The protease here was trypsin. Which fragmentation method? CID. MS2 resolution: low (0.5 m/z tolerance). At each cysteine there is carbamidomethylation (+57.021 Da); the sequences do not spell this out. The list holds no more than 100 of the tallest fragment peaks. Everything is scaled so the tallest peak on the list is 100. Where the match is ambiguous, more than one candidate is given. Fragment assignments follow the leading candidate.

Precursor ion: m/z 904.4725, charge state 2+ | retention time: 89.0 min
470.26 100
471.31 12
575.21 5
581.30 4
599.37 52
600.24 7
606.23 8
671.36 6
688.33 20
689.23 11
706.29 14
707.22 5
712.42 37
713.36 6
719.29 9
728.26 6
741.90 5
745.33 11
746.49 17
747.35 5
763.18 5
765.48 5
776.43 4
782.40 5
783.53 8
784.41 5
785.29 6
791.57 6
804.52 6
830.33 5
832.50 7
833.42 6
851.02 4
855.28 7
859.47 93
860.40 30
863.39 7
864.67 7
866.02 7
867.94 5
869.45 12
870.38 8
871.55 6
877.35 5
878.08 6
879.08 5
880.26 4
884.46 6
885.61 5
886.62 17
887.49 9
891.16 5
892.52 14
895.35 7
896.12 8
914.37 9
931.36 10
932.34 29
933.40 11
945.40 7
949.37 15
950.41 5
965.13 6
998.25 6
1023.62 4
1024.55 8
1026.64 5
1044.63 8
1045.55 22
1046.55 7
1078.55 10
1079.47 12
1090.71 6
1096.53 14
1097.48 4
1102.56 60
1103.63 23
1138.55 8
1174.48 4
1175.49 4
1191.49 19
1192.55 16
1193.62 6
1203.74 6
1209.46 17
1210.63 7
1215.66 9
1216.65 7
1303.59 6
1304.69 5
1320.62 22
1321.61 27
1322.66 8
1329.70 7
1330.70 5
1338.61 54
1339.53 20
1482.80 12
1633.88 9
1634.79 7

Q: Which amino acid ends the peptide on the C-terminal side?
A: Arginine, i.e. R.

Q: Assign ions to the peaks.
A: y4 470.26; y5 599.37; y6 712.42; y7 859.47; y8 1045.55; y9 1102.56; y10 1215.66; y11 1329.70; y13^2 804.52; b6 706.29; b8 949.37; b9 1096.53; b10 1209.46; b11 1338.61; b14 1633.88; y5-18 581.30; b5-18 575.21; b6-18 688.33; b7-18 745.33; b8-18 931.36; b8-17 932.34; b9-18 1078.55; b9-17 1079.47; b10-18 1191.49; b11-18 1320.62; b11-17 1321.61; y4 M+1 471.31; y5 M+1 600.24; b6 M+1 707.22; y6 M+1 713.36; y7 M+1 860.40; b8-17 M+1 933.40; b8 M+1 950.41; y8 M+1 1046.55; b9 M+1 1097.48; y9 M+1 1103.63; b10 M+1 1210.63; y10 M+1 1216.65; b11-17 M+1 1322.66; y11 M+1 1330.70; b11 M+1 1339.53; b14 M+1 1634.79

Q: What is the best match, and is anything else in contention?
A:
1) SIDYNLGWFLEPVVR	confident, 99%

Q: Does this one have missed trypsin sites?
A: Missed sites: 0.

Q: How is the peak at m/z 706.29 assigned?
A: m/z 706.29, ion b6, the first 6 residues (SIDYNL), charge 1+.

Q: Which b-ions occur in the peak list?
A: b6, b8, b9, b10, b11 and b14.

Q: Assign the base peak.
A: For m/z 470.26, the assignment is y4: the last 4 residues (PVVR), charge 1+.